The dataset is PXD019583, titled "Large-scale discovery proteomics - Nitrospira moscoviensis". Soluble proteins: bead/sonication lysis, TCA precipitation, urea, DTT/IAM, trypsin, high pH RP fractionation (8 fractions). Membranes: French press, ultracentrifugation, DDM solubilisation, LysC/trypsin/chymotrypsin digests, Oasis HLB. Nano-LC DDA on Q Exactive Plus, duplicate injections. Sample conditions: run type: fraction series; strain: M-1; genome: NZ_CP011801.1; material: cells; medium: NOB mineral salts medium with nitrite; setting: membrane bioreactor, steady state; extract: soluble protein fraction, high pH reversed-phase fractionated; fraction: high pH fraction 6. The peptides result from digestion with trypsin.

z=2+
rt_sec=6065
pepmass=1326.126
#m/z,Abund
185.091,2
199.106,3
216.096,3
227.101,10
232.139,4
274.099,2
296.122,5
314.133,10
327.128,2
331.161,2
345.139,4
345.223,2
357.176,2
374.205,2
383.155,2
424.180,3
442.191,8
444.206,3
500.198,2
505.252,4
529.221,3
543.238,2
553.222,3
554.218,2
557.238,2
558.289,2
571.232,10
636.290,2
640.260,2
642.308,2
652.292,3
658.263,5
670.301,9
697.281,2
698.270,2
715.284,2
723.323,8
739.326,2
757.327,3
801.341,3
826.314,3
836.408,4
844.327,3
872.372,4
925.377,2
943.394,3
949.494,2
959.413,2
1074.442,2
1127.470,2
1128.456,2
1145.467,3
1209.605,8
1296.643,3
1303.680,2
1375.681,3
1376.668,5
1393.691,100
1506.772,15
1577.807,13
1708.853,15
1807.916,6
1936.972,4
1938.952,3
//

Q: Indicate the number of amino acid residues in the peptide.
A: Number of residues: 24.

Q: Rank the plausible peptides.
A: GESPESQEVMAIPSPYLLSMC[Carbamidomethyl]IGR (0.99)

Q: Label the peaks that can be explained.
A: 232.139 y2+; 345.223 y3+; 505.252 y4+; 636.290 y5+; 723.323 y6+; 836.408 y7+; 949.494 y8+; 1209.605 y10+; 1296.643 y11+; 1393.691 y12+; 1506.772 y13+; 1577.807 y14+; 1708.853 y15+; 1807.916 y16+; 1936.972 y17+; 274.099 b3+; 500.198 b5+; 715.284 b7+; 844.327 b8+; 943.394 b9+; 1074.442 b10+; 1145.467 b11+; 1375.681 y12-H2O+; 1376.668 y12-NH3+; 697.281 b7-H2O+; 826.314 b8-H2O+; 925.377 b9-H2O+; 1127.470 b11-H2O+; 1128.456 b11-NH3+; 185.091 int(SP); 199.106 int(PE-CO); 216.096 int(SQ); 227.101 int(PE); 296.122 int(ESP-H2O); 314.133 int(ESP); 327.128 int(ESQ-H2O); 345.139 int(ESQ); 357.176 int(QEV); 374.205 int(PYL); 442.191 int(PESQ); 444.206 int(SQEV); 558.289 int(PSPYL); 571.232 int(PESQE); 670.301 int(PESQEV)

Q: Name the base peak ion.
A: m/z 1393.691 is identified as y12+, representing the last 12 residues (PSPYLLSMCIGR), charge 1+.

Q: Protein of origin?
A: Putative NHL repeat protein (NITMOv2_1342, A0A0K2G9Z7), residues 138 to 161.

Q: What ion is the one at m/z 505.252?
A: For m/z 505.252, the assignment is y4+: the last 4 residues (CIGR), charge 1+.

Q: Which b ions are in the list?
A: b3, b5, b7, b8, b9, b10 and b11.